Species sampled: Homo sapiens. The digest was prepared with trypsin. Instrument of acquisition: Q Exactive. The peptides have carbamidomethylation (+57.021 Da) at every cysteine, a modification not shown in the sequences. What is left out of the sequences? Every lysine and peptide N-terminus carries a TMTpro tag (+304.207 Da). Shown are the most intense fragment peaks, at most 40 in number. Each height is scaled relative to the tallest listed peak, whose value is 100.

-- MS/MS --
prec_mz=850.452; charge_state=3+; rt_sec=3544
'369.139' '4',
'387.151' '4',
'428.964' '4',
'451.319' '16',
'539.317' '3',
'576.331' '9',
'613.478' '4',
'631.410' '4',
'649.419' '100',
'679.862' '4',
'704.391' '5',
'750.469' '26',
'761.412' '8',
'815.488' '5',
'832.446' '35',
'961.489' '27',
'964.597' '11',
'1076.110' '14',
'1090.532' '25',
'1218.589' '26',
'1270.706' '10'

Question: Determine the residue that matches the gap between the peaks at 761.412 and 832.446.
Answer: Taking the difference yields 71.034, in agreement with alanine (A), residue mass 71.037.

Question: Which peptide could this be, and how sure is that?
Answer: AAEAGGAEEQYGFLTTPTK
How sure: 0.99

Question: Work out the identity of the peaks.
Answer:
mz,ion
369.139,internal EEQ-18
387.151,internal EEQ
451.319,y1
576.331,b3
631.410,y3-18
649.419,y3
704.391,b5
750.469,y4
761.412,b6
832.446,b7
961.489,b8
964.597,y6
1090.532,b9
1218.589,b10